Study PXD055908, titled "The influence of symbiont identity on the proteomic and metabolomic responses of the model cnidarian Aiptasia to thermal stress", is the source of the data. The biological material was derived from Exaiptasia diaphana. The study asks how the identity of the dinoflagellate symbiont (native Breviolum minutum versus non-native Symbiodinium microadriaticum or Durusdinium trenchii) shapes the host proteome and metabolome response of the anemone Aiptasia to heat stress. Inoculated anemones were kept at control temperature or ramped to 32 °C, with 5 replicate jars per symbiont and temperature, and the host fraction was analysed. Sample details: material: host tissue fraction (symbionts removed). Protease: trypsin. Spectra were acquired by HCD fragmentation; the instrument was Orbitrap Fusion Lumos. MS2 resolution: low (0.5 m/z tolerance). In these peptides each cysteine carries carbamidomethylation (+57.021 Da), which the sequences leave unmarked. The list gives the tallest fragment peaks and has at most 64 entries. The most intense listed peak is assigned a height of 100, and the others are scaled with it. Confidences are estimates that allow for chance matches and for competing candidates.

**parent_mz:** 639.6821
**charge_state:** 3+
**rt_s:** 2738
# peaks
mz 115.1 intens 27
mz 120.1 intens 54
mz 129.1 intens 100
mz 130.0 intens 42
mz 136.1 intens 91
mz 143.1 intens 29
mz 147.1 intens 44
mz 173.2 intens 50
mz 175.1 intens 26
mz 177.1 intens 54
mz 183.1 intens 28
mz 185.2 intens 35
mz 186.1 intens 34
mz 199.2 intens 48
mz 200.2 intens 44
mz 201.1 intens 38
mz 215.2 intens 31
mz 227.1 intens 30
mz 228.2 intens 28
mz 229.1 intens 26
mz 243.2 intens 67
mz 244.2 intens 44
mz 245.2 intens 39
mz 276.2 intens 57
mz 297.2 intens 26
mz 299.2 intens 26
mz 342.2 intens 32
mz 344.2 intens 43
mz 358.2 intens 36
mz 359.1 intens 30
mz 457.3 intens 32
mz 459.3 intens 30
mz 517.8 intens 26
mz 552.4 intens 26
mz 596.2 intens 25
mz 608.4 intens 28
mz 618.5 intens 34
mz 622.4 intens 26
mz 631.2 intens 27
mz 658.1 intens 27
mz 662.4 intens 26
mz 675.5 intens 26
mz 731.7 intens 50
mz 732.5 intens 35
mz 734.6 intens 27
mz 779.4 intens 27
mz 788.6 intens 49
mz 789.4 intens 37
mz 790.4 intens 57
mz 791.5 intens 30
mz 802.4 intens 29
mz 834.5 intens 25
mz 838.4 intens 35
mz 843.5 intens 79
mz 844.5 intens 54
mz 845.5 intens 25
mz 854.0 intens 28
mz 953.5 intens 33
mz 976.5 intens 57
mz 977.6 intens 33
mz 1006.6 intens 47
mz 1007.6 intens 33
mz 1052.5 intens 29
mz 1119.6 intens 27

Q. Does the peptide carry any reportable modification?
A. The answer is no.

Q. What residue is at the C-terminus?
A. Lysine [K].

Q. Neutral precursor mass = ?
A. 1916.024 Da, calculated as (m/z − 1.00728) × 3.

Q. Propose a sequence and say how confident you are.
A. GGQVIDEVLYPKEQTLK (prob. 99%)

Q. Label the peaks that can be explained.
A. 115.1 = b2; 129.1 = y1-H2O; 136.1 = immonium Y; 147.1 = y1; 215.2 = a3; 243.2 = b3; 342.2 = b4; 552.4 = b6-H2O; 618.5 = y5; 731.7 = y12++; 788.6 = y13++; 838.4 = y14++; 843.5 = y7; 844.5 = y7 isotope; 1006.6 = y8; 1007.6 = y8 isotope; 1119.6 = y9

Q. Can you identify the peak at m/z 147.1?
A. m/z 147.1 is identified as y1, representing the last residue (K), charge 1+.

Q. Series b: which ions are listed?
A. b2, b3 and b4.